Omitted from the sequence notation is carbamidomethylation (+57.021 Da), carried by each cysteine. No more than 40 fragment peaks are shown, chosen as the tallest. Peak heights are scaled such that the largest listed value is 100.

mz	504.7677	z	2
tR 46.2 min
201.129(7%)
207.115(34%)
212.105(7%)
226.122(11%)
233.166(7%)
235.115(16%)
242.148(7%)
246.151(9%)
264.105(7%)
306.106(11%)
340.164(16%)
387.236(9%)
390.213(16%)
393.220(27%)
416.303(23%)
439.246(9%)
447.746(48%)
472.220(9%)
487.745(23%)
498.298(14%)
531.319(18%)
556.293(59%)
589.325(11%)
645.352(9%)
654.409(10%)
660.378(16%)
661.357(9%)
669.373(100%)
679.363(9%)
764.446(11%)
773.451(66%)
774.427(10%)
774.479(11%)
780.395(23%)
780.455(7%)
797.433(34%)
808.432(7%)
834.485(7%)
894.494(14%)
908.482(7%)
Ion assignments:
212.105	b2
226.122	int(PQ)
340.164	b3
393.220	y3
447.746	y7(2+)
556.293	y4
669.373	y5
780.395	y6-NH3
797.433	y6
894.494	y7
First choice: NPQLYFAR 99%
Modifications: none; Calculated monoisotopic mass: 1007.5189 Da; Share of listed intensity explained: 45%; Backbone bonds with an ion: 5 of 7; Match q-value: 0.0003

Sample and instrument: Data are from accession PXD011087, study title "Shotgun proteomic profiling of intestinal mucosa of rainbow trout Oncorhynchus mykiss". The sample derives from Oncorhynchus mykiss. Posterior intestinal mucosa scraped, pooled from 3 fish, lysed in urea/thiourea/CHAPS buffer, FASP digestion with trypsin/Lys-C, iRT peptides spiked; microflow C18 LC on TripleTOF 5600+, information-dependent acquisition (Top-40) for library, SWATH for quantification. Recorded for this sample: material: posterior intestinal mucosa; treatment: mock exposure (sterile tryptic soya broth); time: 3 days post exposure; extract: FASP tryptic digest. Protease used: trypsin. Instrument for these spectra: TripleTOF 5600.